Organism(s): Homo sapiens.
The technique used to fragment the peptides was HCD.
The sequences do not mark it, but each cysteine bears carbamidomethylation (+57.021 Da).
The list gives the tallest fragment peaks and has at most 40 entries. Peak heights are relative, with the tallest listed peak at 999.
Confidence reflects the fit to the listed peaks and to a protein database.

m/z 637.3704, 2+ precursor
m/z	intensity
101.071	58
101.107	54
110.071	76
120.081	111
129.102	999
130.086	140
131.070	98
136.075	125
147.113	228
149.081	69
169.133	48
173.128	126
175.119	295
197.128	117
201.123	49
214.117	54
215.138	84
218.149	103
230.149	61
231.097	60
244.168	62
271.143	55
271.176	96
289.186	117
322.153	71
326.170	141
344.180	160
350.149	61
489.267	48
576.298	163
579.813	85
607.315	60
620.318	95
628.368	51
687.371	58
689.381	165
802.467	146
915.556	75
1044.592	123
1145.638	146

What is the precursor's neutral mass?
1272.726 Da, which is the difference m/z − 1.00728 multiplied by 2.

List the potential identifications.
KTELLLSAEAAK [near certain, 99%]

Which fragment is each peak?
y1 at 147.113; y2 at 218.149; y3 at 289.186; y5 at 489.267; y6 at 576.298; y7 at 689.381; y8 at 802.467; y9 at 915.556; y10 at 1044.592; y11 at 1145.638; b2 at 230.149; y1-H2O at 129.102; y1-NH3 at 130.086; y2-NH3 at 201.123; y3-H2O at 271.176; a1 at 101.107; precursor-H2O++ at 628.368; int(TEL-H2O) at 326.170; int(TEL) at 344.180

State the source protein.
Early endosome antigen 1 (EEA1, Q15075), residues 647 to 658.

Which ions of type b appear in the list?
b2.

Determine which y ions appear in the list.
y1, y2, y3, y5, y6, y7, y8, y9, y10 and y11.

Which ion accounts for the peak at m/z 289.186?
For m/z 289.186, the assignment is y3: the last 3 residues (AAK), charge 1+.